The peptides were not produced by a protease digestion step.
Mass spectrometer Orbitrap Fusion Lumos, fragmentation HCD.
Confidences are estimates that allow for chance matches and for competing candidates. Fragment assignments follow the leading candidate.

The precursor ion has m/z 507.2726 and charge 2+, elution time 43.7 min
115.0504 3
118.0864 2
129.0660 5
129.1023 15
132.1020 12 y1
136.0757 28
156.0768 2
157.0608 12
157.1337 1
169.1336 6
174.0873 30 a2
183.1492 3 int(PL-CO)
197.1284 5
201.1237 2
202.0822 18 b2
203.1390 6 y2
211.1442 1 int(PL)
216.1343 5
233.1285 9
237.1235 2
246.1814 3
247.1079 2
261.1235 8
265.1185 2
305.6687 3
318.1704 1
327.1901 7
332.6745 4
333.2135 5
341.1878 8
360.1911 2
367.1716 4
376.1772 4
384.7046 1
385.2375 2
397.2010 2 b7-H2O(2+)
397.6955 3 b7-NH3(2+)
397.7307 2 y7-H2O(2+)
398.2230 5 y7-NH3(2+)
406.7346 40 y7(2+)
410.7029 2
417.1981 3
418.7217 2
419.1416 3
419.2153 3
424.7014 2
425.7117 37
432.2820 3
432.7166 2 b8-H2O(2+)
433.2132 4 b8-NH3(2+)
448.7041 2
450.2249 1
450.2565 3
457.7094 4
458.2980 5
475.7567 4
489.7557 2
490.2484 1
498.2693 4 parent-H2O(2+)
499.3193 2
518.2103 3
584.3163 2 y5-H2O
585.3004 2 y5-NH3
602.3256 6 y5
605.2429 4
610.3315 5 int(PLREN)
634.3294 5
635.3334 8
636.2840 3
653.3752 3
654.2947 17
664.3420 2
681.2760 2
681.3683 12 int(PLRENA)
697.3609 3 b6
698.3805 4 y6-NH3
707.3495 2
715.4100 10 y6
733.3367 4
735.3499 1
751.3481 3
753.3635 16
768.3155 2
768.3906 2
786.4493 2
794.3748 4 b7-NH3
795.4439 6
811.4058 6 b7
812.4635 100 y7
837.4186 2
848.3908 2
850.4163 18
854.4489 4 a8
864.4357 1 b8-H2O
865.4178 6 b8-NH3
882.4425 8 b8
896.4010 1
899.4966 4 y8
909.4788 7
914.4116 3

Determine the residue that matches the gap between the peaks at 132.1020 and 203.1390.
Measured gap 71.0370 versus residue mass 71.0371: a match to alanine (A).

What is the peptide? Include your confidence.
NSPLRENAL
Confidence: 99%

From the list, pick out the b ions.
b2, b6, b7 and b8.